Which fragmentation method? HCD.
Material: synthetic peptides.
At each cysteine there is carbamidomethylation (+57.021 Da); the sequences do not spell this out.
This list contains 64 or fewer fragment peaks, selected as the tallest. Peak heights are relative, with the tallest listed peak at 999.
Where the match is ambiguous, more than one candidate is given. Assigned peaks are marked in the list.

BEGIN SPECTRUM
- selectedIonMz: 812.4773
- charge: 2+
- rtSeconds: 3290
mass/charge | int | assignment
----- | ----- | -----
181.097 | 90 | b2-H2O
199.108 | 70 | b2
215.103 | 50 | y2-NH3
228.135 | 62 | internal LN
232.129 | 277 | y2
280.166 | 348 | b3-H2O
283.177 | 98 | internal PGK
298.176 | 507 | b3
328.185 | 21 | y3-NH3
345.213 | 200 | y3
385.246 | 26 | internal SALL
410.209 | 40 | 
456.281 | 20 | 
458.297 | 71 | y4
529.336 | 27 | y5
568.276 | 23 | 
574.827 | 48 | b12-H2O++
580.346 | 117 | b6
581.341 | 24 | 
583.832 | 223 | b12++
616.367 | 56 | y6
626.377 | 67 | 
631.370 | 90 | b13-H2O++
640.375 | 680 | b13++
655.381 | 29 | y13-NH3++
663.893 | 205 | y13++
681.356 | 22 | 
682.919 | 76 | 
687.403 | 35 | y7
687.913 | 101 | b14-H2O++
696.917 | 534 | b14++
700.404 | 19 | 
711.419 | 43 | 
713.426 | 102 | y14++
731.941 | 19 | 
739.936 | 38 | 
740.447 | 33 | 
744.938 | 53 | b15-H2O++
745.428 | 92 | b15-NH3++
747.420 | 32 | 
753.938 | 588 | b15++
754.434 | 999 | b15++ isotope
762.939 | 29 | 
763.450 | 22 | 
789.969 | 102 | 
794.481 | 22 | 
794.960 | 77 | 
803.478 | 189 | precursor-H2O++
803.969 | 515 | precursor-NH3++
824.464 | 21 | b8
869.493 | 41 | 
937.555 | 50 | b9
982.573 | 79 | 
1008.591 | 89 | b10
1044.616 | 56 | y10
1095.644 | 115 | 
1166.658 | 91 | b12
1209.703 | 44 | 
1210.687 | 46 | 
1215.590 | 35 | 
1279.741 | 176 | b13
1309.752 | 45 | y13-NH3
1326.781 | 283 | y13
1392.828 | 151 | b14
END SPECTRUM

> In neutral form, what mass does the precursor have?
Taking the proton mass 1.00728 off the m/z and then multiplying by 2 gives 1622.940 Da.

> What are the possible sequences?
1. PTVPGKPFLASALLNV 0.99

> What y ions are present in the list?
y2, y3, y4, y5, y6, y7, y10, y13 and y14.

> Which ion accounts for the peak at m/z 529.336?
Assignment for m/z 529.336: y5, i.e. the last 5 residues (ALLNV), charge 1+.